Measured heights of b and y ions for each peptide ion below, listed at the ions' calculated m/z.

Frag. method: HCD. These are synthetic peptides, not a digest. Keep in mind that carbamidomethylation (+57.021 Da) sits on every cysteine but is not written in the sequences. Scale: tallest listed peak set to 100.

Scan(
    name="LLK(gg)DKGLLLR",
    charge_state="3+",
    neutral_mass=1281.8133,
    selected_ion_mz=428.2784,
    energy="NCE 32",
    peak_list={1056.652: (1, "y8"), 995.625: (1, "b8"), 882.541: (4, "b7"), 814.515: (40, "y7"), 769.457: (6, "b6"), 712.435: (3, "b5"), 699.488: (26, "y6"), 585.372: (70, "y9++"), 584.340: (2, "b4"), 571.393: (50, "y5"), 528.830: (100, "y8++"), 514.371: (9, "y4"), 469.313: (3, "b3"), 407.761: (5, "y7++"), 401.287: (30, "y3"), 356.721: (1, "b5++"), 350.247: (4, "y6++"), 288.203: (15, "y2"), 227.175: (9, "b2"), 175.119: (22, "y1")}
)

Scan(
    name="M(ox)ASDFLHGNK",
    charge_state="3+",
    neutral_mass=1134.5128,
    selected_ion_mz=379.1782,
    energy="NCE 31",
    peak_list={917.448: (2, "y8"), 830.416: (8, "y7"), 715.389: (17, "y6"), 681.291: (5, "b6"), 568.320: (27, "y5"), 568.207: (2, "b5"), 494.746: (3, "y9++"), 459.227: (16, "y8++"), 455.236: (100, "y4"), 421.139: (4, "b4"), 415.711: (11, "y7++"), 358.198: (34, "y6++"), 318.177: (86, "y3"), 306.112: (1, "b3"), 284.664: (20, "y5++"), 261.156: (24, "y2"), 228.122: (55, "y4++"), 219.080: (9, "b2"), 147.113: (41, "y1"), 131.081: (8, "y2++")}
)

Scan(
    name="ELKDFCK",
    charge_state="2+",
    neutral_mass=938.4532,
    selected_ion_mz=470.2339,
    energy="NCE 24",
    peak_list={810.418: (4, "y6"), 793.355: (15, "b6"), 697.334: (83, "y5"), 633.324: (5, "b5"), 569.239: (100, "y4"), 486.256: (14, "b4"), 454.212: (69, "y3"), 405.713: (92, "y6++"), 371.229: (4, "b3"), 349.171: (63, "y5++"), 307.143: (27, "y2"), 243.134: (18, "b2"), 147.113: (46, "y1")}
)

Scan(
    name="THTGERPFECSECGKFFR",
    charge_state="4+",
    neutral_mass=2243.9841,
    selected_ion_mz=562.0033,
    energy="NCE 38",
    peak_list={1466.619: (2, "y11"), 1319.551: (2, "y10"), 1190.508: (6, "y9"), 1030.477: (15, "y8"), 953.422: (6, "y15++"), 943.445: (19, "y7"), 924.911: (3, "y14++"), 860.390: (4, "y13++"), 814.403: (60, "y6"), 782.340: (7, "y12++"), 733.813: (2, "y11++"), 682.327: (2, "b6"), 669.633: (17, "y16+++"), 654.372: (63, "y5"), 651.780: (4, "b11++"), 635.951: (8, "y15+++"), 608.264: (4, "b10++"), 597.351: (18, "y4"), 595.758: (6, "y9++"), 528.249: (8, "b9++"), 515.742: (5, "y8++"), 472.226: (3, "y7++"), 469.256: (77, "y3"), 463.728: (8, "b8++"), 407.705: (21, "y6++"), 341.667: (2, "b6++"), 340.162: (7, "b3"), 327.690: (5, "y5++"), 322.187: (22, "y2"), 299.179: (4, "y4++"), 239.114: (100, "b2"), 175.119: (34, "y1")}
)

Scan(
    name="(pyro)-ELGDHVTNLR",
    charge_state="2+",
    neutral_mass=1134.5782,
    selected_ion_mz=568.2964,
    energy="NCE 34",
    peak_list={961.474: (5, "b9"), 911.469: (5, "y8"), 854.448: (2, "y7"), 848.390: (8, "b8"), 739.421: (19, "y6"), 734.347: (5, "b7"), 633.299: (18, "b6"), 602.362: (73, "y5"), 534.231: (57, "b5"), 512.780: (1, "y9++"), 503.294: (100, "y4"), 481.241: (2, "b9++"), 456.238: (11, "y8++"), 427.728: (6, "y7++"), 402.246: (16, "y3"), 397.172: (2, "b4"), 370.214: (49, "y6++"), 288.203: (9, "y2"), 225.123: (9, "b2"), 175.119: (24, "y1")}
)